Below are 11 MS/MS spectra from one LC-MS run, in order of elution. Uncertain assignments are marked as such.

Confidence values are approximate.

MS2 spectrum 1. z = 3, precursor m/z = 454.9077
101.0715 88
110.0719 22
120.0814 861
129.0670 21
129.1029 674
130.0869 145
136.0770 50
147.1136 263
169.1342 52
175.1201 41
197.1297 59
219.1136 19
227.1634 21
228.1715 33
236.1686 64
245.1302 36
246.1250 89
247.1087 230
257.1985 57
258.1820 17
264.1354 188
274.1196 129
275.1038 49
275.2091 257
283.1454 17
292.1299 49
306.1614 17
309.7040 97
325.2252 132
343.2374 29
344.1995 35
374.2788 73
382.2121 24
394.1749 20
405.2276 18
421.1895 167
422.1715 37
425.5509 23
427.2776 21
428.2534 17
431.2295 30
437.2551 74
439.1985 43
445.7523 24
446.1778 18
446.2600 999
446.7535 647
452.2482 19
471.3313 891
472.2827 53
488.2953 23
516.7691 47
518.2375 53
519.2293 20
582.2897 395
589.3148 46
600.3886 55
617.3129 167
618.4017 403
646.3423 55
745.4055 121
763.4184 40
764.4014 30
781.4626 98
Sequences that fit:
- AKMERDNLVMR (good)
Chemical formula: C55H99N19O17S2; Monoisotopic mass: 1361.6908 Da; Explained intensity: 7%; Backbone bonds with an ion: 7 of 10
Peak labels:
175.12: y1
306.16: y2
405.23: y3
452.25: y7++
516.77: y8++
582.29: y9++
646.34: y10++
431.23: y10+++
Probably mixed in: QYFPVKK (2+, m/z 455.27): y1 147.11, y2 275.21, b2 292.13, y3 374.28, b3 439.20, y4 471.33, y5 618.40, b6 763.42, y6 781.46

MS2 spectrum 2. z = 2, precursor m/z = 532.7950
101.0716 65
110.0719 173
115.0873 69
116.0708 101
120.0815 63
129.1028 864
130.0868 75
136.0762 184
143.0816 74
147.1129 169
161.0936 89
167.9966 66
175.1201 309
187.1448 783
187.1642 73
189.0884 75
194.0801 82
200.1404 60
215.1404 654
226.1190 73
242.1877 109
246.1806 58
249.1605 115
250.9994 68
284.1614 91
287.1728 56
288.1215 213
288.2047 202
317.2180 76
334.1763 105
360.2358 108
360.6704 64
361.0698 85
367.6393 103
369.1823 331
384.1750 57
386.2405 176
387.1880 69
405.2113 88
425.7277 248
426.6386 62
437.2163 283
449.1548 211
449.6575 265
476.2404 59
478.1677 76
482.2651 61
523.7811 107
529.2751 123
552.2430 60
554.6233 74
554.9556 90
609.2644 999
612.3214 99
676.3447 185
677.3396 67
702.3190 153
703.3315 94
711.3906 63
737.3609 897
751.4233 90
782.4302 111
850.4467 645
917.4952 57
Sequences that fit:
- TLIKGDFDR (firm)
Chemical formula: C47H77N13O15; Monoisotopic mass: 1063.5662 Da; Explained intensity: 49%; Backbone bonds with an ion: 7 of 8
Peak labels:
175.12: y1
437.22: y3
552.24: y4
609.26: y5
737.36: y6
369.18: y6++
850.45: y7
425.73: y7++
482.27: y8++
215.14: b2
360.67: y6-NH3++
187.14: a2
523.78: parent-H2O++
242.19: int. IK
120.08: immonium F
Probably mixed in: STIYPQM(ox)VGHTIAVHDGRK (4+, m/z 532.28): y1 147.11, b2 189.09, y3 360.24, y5 612.32, y6 711.39, y7 782.43

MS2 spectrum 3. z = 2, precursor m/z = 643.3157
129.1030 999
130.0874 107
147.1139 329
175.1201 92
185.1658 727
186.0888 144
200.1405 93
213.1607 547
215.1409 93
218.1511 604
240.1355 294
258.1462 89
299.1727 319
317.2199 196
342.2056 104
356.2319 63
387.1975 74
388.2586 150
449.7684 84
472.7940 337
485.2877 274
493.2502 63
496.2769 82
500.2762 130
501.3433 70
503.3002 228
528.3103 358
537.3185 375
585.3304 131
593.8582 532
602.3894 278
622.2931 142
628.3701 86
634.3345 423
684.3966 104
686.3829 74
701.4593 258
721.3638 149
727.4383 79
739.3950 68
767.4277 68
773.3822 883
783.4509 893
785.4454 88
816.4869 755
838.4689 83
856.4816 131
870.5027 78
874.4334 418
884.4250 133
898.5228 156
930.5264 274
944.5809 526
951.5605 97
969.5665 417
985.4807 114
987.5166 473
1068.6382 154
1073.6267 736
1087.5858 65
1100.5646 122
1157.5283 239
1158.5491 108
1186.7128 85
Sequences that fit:
- KGDTYVEFGGGR (good)
Chemical formula: C56H84N16O19; Monoisotopic mass: 1284.6099 Da; Explained intensity: 6%; Backbone bonds with an ion: 7 of 11
Peak labels:
175.12: y1
493.25: y5
622.29: y6
721.36: y7
884.43: y8
985.48: y9
1157.53: y11
Probably mixed in: VLEKDVTLAVAK (2+, m/z 643.40): y1 147.11, b2 213.16, y2 218.15, y3 317.22, b3 342.21, y4 388.26, y5 501.34, y6 602.39, b6 684.40, y7 701.46, b7 785.45, y8 816.49, b8 898.52, y9 944.58, b9 969.57, b10 1068.64, y10 1073.63, y11 1186.71

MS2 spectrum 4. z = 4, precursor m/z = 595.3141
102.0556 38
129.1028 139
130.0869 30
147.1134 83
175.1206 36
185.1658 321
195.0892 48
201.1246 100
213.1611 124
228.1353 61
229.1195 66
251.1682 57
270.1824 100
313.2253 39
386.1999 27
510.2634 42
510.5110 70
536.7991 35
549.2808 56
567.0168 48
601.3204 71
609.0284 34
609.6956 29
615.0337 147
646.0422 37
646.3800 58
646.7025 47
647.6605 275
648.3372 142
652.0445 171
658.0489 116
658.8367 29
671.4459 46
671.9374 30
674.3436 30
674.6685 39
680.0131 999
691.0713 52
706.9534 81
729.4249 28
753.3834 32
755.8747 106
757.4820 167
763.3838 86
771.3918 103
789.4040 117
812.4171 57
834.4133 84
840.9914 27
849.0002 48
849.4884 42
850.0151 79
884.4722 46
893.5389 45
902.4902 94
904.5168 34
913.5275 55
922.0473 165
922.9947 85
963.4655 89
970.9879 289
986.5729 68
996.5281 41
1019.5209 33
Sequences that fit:
- LVGAPPGYIGHDEGGQLTDAVRR (firm)
Chemical formula: C103H164N32O33; Monoisotopic mass: 2377.2139 Da; Explained intensity: 44%; Backbone bonds with an ion: 11 of 22
Peak labels:
175.12: y1
251.17: y4++
536.80: y10++
601.32: y11++
658.84: y12++
755.87: y14++
812.42: y15++
970.99: y18++
647.66: y18+++
1019.52: y19++
680.01: y19+++
213.16: b2
270.18: b3
185.17: a2
195.09: int. GH
102.06: immonium E
Probably mixed in: LNEADVTAAMR (2+, m/z 595.80): b2 228.14, y5 549.28, y7 763.38, y8 834.41, y9 963.47

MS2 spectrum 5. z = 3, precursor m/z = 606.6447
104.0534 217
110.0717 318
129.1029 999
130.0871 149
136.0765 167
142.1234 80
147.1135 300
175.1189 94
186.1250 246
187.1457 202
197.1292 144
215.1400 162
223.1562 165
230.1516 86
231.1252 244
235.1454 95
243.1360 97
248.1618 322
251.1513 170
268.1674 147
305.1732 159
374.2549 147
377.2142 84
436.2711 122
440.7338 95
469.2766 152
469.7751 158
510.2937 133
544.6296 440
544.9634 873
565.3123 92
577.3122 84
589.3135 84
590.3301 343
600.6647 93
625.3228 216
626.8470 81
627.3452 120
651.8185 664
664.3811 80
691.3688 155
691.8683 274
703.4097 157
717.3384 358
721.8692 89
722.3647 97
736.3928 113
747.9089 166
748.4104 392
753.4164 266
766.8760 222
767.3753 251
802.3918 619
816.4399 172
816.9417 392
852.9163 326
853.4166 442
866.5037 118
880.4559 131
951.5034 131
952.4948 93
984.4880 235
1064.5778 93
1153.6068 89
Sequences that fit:
- ITAVMPYYGYARQER (good)
Chemical formula: C82H124N22O23S; Monoisotopic mass: 1816.8930 Da; Explained intensity: 29%; Backbone bonds with an ion: 6 of 14
Peak labels:
175.12: y1
651.82: y10++
717.34: y11++
766.88: y12++
802.39: y13++
852.92: y14++
215.14: b2
197.13: b2-H2O
268.17: b3-H2O
187.15: a2
104.05: immonium M
136.08: immonium Y
767.38: y12++ iso1
853.42: y14++ iso1
Probably mixed in: GKHIEVTDALKDYVTK (3+, m/z 606.34): y1 147.11, b2 186.13, y2 248.16, b4 436.27, y4 510.29, b5 565.31, y5 625.32, b6 664.38, y6 753.42, y7 866.50, b8 880.46, b10 1064.58

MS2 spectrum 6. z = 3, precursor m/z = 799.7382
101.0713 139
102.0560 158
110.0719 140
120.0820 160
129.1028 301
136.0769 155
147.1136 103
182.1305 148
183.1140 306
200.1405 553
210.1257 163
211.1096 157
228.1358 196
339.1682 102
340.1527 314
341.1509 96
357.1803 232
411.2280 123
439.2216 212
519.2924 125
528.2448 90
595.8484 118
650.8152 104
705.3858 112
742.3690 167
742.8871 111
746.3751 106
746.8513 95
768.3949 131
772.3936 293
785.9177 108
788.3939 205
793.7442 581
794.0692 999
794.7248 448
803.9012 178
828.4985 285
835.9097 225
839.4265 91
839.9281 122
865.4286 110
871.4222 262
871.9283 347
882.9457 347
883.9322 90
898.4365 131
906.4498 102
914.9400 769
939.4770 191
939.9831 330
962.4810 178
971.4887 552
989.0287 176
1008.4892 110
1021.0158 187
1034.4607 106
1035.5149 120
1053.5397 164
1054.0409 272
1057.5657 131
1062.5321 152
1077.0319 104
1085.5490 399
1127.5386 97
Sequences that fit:
- QVEVLSAAGLEHQHEGLASM(ox)FK (good)
Chemical formula: C104H165N29O34S; Monoisotopic mass: 2396.1794 Da; Explained intensity: 65%; Backbone bonds with an ion: 11 of 21
Peak labels:
147.11: y1
528.24: y4
898.44: y8
1035.51: y9
650.82: y11++
835.91: y15++
871.42: y16++
914.94: y17++
971.49: y18++
1021.02: y19++
1085.55: y20++
228.14: b2
357.18: b3
129.10: y1-H2O
839.43: y16-CH4SO++
882.95: y17-CH4SO++
962.48: y18-H2O++
1053.54: y20-CH4SO++
1077.03: y20-NH3++
210.13: b2-H2O
211.11: b2-NH3
339.17: b3-H2O
340.15: b3-NH3
439.22: b4-NH3
101.07: a1
200.14: a2
793.74: parent-H2O+++
794.07: parent-NH3+++
102.06: immonium E
110.07: immonium H
120.08: immonium F
839.93: y16-CH4SO++ iso1
871.93: y16++ iso1
1054.04: y20-CH4SO++ iso1

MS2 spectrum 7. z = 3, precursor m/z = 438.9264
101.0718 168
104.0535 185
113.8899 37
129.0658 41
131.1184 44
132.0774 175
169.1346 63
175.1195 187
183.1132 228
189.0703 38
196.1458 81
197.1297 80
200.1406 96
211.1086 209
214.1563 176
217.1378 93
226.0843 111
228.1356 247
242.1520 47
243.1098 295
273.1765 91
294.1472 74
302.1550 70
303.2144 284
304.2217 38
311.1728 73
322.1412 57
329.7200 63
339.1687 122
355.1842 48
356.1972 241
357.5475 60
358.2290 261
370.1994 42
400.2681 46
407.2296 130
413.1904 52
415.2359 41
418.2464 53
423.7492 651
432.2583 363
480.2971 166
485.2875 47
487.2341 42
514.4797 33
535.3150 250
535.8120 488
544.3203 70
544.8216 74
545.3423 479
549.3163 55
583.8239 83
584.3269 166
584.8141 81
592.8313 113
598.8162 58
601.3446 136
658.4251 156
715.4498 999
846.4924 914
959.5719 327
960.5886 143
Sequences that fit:
- LNQIMGLIEKR (firm)
Chemical formula: C57H103N17O16S; Monoisotopic mass: 1313.7489 Da; Explained intensity: 78%; Backbone bonds with an ion: 10 of 10
Peak labels:
175.12: y1
303.21: y2
432.26: y3
545.34: y4
273.18: y4++
658.43: y5
329.72: y5++
715.45: y6
358.23: y6++
846.49: y7
423.75: y7++
959.57: y8
480.30: y8++
544.32: y9++
601.34: y10++
228.14: b2
356.20: b3
415.24: y3-NH3
535.32: y9-H2O++
535.81: y9-NH3++
592.83: y10-NH3++
211.11: b2-NH3
339.17: b3-NH3
200.14: a2
189.07: int. MG
214.16: int. QI-CO
242.15: int. QI
243.11: int. NQ
302.16: int. IMG
487.23: int. NQIM
101.07: immonium Q
104.05: immonium M
544.82: y9++ iso1

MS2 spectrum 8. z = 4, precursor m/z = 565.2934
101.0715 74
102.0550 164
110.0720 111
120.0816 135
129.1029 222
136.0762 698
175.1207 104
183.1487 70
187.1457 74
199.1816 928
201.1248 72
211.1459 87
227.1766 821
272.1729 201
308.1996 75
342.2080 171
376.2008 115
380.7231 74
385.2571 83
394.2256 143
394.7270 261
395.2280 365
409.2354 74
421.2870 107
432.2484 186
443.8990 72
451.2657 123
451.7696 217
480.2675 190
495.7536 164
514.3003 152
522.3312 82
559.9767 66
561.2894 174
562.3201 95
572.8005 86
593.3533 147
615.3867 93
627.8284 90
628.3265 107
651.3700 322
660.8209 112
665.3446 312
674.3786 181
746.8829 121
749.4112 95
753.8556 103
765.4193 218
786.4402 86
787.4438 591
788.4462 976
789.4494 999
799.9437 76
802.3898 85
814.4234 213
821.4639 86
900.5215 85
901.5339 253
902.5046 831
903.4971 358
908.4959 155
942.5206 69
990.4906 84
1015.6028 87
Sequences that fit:
- KGVLGAEPWTEGMREEIEAR (tentative)
Peak labels:
175.12: y1
660.82: y11++
753.86: y12++
802.39: y13++
102.06: immonium E

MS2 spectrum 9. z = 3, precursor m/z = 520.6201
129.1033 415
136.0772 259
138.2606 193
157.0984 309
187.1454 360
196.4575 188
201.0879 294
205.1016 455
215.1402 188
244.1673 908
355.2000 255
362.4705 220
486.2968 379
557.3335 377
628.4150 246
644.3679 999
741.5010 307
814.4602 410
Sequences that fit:
- TMTLADLGLSALEPK (good)
Chemical formula: C68H118N16O23S; Monoisotopic mass: 1558.8276 Da; Explained intensity: 64%; Backbone bonds with an ion: 4 of 14
Peak labels:
244.17: y2
486.30: y4
557.33: y5
644.37: y6
129.10: y1-H2O
355.20: y3-H2O
205.10: a2
187.15: int. TL-CO
215.14: int. TL

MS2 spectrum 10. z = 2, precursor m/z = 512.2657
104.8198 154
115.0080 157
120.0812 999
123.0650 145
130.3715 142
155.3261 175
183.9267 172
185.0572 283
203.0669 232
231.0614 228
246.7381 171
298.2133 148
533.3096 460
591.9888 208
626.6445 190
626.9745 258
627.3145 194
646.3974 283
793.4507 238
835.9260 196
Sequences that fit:
- DDFLSWLK (good)
Chemical formula: C49H70N10O14; Monoisotopic mass: 1022.5073 Da; Explained intensity: 48%; Backbone bonds with an ion: 3 of 7
Peak labels:
533.31: y4
646.40: y5
793.45: y6
231.06: b2
203.07: a2
120.08: immonium F

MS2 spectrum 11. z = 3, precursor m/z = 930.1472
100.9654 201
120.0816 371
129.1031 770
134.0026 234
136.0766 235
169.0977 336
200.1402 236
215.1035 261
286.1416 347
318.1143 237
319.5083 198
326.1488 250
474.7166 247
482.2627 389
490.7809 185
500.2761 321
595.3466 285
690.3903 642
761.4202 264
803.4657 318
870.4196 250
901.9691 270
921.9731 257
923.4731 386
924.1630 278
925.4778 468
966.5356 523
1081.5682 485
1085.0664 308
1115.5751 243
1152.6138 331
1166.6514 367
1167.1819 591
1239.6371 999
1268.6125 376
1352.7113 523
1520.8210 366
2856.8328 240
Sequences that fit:
- VDALTITDNPGGNPAISADYLGMEILK (good)
Chemical formula: C122H198N30O42S; Monoisotopic mass: 2787.4001 Da; Explained intensity: 65%; Backbone bonds with an ion: 12 of 26
Peak labels:
690.39: y6
803.47: y7
966.54: y8
1081.57: y9
1152.61: y10
1239.64: y11
1352.71: y12
1520.82: y14
923.47: y18++
215.10: b2
286.14: b3
500.28: b5
1268.61: b13
129.10: y1-H2O
482.26: b5-H2O
595.35: b6-H2O
925.48: b9-H2O
169.10: int. PA
318.11: int. GME
326.15: int. NPGG
136.08: immonium Y

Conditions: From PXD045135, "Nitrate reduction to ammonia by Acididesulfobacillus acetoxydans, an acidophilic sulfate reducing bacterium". Sampled organism(s): Acididesulfobacillus acetoxydans. Conditions of this sample: strain: DSM 29876; material: cells; medium: anoxic basal medium with glycerol and yeast extract; time: mid-exponential phase; treatment: sulfate as electron acceptor (20 mM sulfate). Protein cleavage by trypsin. Recorded with HCD fragmentation (instrument: Orbitrap Exploris 480).